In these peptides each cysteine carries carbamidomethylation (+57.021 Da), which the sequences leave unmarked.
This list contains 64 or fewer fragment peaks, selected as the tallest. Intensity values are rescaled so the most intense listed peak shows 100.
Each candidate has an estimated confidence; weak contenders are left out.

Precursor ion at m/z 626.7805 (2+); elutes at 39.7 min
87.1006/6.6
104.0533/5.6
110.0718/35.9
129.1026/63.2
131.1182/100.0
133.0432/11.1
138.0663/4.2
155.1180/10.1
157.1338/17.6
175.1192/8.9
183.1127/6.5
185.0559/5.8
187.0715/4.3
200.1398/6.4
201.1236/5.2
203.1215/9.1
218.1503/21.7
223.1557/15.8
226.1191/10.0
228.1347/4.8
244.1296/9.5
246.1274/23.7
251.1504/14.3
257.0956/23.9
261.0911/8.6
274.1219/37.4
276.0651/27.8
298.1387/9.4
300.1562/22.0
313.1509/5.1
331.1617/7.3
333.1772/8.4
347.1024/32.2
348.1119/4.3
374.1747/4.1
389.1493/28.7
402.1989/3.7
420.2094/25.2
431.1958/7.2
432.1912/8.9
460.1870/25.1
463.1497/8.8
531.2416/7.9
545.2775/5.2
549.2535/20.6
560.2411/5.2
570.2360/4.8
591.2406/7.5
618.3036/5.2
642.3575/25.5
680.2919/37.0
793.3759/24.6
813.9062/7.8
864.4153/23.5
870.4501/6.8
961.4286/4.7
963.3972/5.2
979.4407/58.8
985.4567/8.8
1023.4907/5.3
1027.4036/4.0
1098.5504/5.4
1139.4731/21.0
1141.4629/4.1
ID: LCDALMESDKA (confident, 99%)
Mods: only the fixed ones; Theoretical neutral mass: 1251.5475 Da; Mass error: -0.9 ppm; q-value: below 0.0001; Precursor neutral mass: 1251.546 Da
Ion assignments: 104.0533 is imm M, 133.0432 is imm C(cam), 200.1398 is y(2)-H2O, 201.1236 is y(2)-NH3, 218.1503 is y(2), 246.1274 is a(2), 274.1219 is b(2), 300.1562 is int(DAL), 313.1509 is int(SDK-H2O), 331.1617 is int(SDK), 333.1772 is y(3), 347.1024 is int(CDA), 374.1747 is int(LME), 389.1493 is b(3), 402.1989 is y(4)-H2O, 420.2094 is y(4), 431.1958 is int(DALM), 432.1912 is a(4), 460.1870 is b(4), 463.1497 is int(MESD), 531.2416 is y(5)-H2O, 549.2535 is y(5), 570.2360 is y(10)++, 680.2919 is y(6), 793.3759 is y(7), 864.4153 is y(8), 961.4286 is y(9)-H2O, 979.4407 is y(9), 1139.4731 is y(10)

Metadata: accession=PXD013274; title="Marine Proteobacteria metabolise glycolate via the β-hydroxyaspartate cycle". Origin (species): Paracoccus denitrificans PD1222. The proteins were cleaved with trypsin. Instrument = Q Exactive.